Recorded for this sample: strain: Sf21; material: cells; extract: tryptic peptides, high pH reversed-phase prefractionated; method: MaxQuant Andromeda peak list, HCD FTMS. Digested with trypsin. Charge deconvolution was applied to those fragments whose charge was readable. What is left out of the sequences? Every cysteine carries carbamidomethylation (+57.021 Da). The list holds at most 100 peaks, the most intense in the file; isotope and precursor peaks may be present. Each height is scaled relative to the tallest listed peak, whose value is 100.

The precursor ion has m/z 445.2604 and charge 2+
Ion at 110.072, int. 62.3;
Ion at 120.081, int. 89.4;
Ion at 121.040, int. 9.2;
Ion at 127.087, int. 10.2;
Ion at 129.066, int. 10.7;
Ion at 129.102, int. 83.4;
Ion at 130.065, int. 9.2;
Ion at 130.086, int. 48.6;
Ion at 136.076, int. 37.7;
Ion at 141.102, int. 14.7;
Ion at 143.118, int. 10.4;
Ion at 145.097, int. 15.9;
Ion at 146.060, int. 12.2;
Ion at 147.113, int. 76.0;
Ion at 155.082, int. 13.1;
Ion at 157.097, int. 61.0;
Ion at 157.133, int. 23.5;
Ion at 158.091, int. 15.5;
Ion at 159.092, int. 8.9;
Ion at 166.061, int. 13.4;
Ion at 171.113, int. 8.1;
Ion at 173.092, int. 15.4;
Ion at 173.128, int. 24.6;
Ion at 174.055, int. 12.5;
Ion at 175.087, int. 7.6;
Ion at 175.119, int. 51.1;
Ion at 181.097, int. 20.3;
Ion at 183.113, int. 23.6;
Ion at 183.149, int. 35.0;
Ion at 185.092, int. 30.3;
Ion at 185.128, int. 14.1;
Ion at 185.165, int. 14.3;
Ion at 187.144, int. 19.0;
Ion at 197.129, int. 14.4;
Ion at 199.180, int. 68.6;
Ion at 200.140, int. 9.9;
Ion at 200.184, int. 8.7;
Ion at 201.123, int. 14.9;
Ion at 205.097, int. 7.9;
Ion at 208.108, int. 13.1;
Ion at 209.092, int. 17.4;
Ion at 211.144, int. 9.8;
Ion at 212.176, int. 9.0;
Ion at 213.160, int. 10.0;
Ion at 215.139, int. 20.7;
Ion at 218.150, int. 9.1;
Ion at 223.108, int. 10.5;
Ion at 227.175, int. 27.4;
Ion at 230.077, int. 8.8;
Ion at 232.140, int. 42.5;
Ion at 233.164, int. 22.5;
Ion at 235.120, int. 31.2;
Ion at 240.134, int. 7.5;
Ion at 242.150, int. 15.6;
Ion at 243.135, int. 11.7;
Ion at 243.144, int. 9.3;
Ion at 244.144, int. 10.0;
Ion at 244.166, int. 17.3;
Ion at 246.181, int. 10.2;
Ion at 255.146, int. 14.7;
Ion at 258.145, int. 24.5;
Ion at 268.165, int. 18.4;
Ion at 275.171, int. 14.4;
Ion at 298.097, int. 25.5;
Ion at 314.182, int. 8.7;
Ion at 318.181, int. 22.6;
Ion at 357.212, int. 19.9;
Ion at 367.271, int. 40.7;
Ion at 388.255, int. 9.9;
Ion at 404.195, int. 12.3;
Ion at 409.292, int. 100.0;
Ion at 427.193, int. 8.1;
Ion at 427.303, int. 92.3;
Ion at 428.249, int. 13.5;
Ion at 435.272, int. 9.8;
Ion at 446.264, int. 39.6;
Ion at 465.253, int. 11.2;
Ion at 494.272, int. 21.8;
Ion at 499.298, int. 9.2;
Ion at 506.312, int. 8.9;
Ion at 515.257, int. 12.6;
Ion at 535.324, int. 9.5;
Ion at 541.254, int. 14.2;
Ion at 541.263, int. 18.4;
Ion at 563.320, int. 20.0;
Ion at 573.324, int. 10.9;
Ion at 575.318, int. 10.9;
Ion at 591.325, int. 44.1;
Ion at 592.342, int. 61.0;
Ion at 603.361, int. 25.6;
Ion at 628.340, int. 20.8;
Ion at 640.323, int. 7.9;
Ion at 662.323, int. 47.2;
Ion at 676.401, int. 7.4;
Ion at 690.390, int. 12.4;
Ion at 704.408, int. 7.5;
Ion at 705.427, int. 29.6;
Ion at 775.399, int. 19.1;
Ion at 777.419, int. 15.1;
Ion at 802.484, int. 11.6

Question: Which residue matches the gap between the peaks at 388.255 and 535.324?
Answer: The distance between the peaks is 147.069, which fits the residue mass of phenylalanine (F), 147.068.

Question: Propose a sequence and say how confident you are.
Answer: {"SPIGFLQK": "almost certain, 99%"}

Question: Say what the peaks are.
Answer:
120.081 Imm-F
129.102 y1-H2O+
130.086 y1-NH3+
147.113 y1+
157.097 a2+
185.092 b2+
258.145 y2-NH3+
268.165 y4++
275.171 y2+
318.181 internal-IGF
388.255 y3+
535.324 y4+
575.318 y5-NH3+
592.342 y5+
705.427 y6+
802.484 y7+

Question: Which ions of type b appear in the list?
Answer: b2.

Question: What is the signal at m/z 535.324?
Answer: The ion observed at m/z 535.324 is y4+. It represents the last 4 residues (FLQK), charge 1+.

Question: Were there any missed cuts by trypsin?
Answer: Missed sites: 0.